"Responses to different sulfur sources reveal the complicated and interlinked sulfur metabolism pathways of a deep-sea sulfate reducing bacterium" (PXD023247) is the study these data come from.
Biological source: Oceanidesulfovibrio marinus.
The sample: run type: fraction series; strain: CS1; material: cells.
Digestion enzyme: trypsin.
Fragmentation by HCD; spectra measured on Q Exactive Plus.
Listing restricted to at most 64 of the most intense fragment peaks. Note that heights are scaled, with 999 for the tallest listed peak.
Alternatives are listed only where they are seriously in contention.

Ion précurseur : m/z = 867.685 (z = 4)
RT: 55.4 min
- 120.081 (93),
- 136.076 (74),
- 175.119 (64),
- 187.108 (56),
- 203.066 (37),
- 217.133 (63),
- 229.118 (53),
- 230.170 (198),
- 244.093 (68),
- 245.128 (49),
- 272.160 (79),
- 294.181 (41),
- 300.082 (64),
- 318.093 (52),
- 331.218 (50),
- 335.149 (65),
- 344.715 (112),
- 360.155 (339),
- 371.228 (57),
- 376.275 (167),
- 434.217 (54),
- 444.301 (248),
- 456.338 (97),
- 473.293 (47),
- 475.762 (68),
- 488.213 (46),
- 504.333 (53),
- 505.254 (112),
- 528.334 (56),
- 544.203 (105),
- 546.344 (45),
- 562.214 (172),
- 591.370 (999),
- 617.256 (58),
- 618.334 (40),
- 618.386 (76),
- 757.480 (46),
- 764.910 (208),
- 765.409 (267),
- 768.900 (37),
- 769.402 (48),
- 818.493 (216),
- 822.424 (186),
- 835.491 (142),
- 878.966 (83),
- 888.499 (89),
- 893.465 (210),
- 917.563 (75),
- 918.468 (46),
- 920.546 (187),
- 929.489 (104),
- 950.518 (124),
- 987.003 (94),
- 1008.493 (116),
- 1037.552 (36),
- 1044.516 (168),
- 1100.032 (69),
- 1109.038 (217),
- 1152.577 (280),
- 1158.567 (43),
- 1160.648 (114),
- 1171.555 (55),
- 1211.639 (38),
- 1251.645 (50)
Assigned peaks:
m/z 175.119: y1
m/z 335.149: y2
m/z 434.217: y3
m/z 505.254: y4
m/z 618.334: y5
m/z 765.409: y6
m/z 893.465: y7
m/z 1008.493: y8
m/z 1171.555: y9
m/z 764.910: y10++
m/z 822.424: y11++
m/z 878.966: y12++
m/z 929.489: y13++
m/z 987.003: y14++
m/z 1044.516: y15++
m/z 1109.038: y16++
m/z 1158.567: y17++
m/z 331.218: b1
m/z 444.301: b2
m/z 591.370: b3
m/z 835.491: b5
m/z 950.518: b6
m/z 1037.552: b7
m/z 1152.577: b8
m/z 1251.645: b9
m/z 1100.032: y16-H2O++
m/z 203.066: internal DS
m/z 217.133: internal FP-CO
m/z 229.118: internal VE
m/z 244.093: internal N(+0.98)Q
m/z 245.128: internal FP
m/z 300.082: internal DSD-H2O
m/z 318.093: internal DSD
m/z 360.155: internal PFD
m/z 473.293: internal DK(+229.16)
m/z 562.214: internal PFDSD
m/z 120.081: imm(F)
m/z 136.076: imm(Y)
m/z 230.170: intact tag
Call: (+229.16)-TIFPFDSDVEDDTIDK(+229.16)YN(+0.98)QFLAVC(+57.02)R
ID confidence: confident
Modifications: a TMT 6/10/11-plex tag on the N-terminus, a TMT 6/10/11-plex tag on K16, deamidation on N18 and carbamidomethylation on C24; Cleavages seen: 23 of 24; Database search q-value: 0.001; Source protein: Bacterioferritin (DQK91_16975, A0A6P1ZEG7); Species: Oceanidesulfovibrio marinus